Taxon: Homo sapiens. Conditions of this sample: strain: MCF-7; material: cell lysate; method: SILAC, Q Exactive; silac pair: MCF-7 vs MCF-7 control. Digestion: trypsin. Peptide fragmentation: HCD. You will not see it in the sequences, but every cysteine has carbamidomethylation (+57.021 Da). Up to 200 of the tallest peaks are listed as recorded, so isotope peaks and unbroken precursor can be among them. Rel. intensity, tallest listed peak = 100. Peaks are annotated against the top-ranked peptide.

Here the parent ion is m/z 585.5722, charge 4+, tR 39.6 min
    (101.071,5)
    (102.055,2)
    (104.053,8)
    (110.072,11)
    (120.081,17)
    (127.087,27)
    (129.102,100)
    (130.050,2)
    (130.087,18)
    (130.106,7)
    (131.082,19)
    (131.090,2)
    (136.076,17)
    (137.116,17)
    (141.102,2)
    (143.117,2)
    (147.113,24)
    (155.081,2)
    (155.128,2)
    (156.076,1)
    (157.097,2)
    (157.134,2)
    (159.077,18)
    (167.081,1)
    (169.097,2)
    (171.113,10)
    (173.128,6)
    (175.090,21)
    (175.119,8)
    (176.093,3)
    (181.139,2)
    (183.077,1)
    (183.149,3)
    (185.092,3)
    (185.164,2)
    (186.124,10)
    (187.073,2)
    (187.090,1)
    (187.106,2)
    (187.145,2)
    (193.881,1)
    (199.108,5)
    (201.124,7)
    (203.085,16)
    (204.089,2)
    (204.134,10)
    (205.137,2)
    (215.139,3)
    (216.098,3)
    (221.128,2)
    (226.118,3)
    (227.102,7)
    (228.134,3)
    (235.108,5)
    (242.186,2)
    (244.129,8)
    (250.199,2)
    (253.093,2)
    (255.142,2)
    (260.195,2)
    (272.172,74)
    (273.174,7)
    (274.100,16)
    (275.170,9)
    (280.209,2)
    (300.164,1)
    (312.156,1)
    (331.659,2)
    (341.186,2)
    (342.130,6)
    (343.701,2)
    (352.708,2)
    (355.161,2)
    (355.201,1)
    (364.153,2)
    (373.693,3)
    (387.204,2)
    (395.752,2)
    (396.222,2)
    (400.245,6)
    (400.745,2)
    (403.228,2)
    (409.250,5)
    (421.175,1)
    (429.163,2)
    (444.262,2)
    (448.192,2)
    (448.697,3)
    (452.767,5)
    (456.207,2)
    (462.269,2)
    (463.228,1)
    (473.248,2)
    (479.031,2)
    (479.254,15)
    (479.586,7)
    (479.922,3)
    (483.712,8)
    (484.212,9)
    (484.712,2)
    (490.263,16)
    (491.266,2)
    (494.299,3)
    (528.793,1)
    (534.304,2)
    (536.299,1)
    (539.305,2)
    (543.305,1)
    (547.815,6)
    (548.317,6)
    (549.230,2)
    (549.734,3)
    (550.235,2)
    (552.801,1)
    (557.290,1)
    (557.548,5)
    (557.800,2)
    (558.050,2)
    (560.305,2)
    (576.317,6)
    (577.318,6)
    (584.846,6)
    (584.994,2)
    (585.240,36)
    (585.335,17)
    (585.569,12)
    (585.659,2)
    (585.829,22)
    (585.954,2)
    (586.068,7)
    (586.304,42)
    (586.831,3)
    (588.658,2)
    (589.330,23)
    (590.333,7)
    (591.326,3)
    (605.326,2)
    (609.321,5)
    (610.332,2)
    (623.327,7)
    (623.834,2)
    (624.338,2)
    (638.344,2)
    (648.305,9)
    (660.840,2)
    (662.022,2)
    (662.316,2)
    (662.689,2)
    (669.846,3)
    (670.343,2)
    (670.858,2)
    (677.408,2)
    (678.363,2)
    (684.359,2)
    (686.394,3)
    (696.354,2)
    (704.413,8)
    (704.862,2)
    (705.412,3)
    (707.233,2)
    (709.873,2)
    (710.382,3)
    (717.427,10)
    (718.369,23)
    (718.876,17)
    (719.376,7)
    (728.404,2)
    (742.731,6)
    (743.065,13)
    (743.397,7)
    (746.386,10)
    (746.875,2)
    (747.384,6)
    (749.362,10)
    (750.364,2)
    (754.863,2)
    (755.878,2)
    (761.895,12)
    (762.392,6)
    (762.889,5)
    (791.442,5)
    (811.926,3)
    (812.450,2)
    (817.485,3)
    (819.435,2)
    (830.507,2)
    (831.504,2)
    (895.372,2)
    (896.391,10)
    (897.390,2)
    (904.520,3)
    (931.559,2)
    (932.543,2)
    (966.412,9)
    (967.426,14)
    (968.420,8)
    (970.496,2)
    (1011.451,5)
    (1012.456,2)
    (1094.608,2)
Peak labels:
| m/z | ion |
|---|---|
| 101.071 | imm. Q |
| 102.055 | imm. E |
| 129.102 | y1-H2O |
| 130.087 | y1-NH3 |
| 130.106 | y1-H2O 13C |
| 131.090 | y1-NH3 13C |
| 136.076 | imm. Y |
| 143.117 | a2 |
| 147.113 | y1 |
| 171.113 | b2 |
| 186.124 | y2-H2O |
| 187.106 | y2-NH3 |
| 204.134 | y2 |
| 205.137 | y2 13C |
| 228.134 | b3 |
| 275.170 | y3 |
| 342.130 | int. PED |
| 343.701 | b7-H2O++ |
| 352.708 | b7++ |
| 396.222 | b5-NH3 |
| 400.245 | b8-H2O++ |
| 400.745 | b8-H2O++ 13C |
| 403.228 | y4 |
| 409.250 | b8++ |
| 429.163 | int. SPED |
| 452.767 | b9++ |
| 462.269 | int. GYKL |
| 479.254 | y13+++ |
| 479.586 | y13+++ 13C |
| 479.922 | y13+++ 13C2 |
| 490.263 | y5 |
| 491.266 | y5 13C |
| 539.305 | y10-NH3++ |
| 547.815 | y10++ |
| 548.317 | a6 |
| 576.317 | b6 |
| 585.569 | prec++++ |
| 588.658 | y16+++ |
| 589.330 | y6 |
| 590.333 | y6 13C |
| 605.326 | y11++ |
| 623.327 | b12++ |
| 623.834 | b12++ 13C |
| 624.338 | b12++ 13C2 |
| 660.840 | y12-H2O++ |
| 662.022 | y18+++ |
| 669.846 | y12++ |
| 670.343 | y12++ 13C |
| 686.394 | b7-H2O |
| 696.354 | b13-NH3++ |
| 704.413 | b7 |
| 704.862 | b13++ |
| 705.412 | b7 13C |
| 717.427 | y7 |
| 718.369 | y13++ |
| 718.876 | y13++ 13C |
| 719.376 | y13++ 13C2 |
| 742.731 | y21+++ |
| 743.065 | y21+++ 13C |
| 743.397 | y21+++ 13C2 |
| 746.386 | b14-H2O++ |
| 746.875 | b14-NH3++ |
| 761.895 | y14++ |
| 762.392 | y14++ 13C |
| 762.889 | y14++ 13C2 |
| 811.926 | b15++ |
| 817.485 | b8 |
| 830.507 | y8 |
| 831.504 | y8 13C |
| 904.520 | b9 |
| 931.559 | y9 |
| 1094.608 | y10 |
Peptide matches:
* LGGKGYKLSPEDYTLKVSQAGK, 99%
Mass error: +2.7 ppm
Share of listed intensity explained: 43%
Source protein: Cathepsin D (CTSD, P07339)
Neutral mass: 2338.260 Da
Residues the ladder does not order: G5-Y6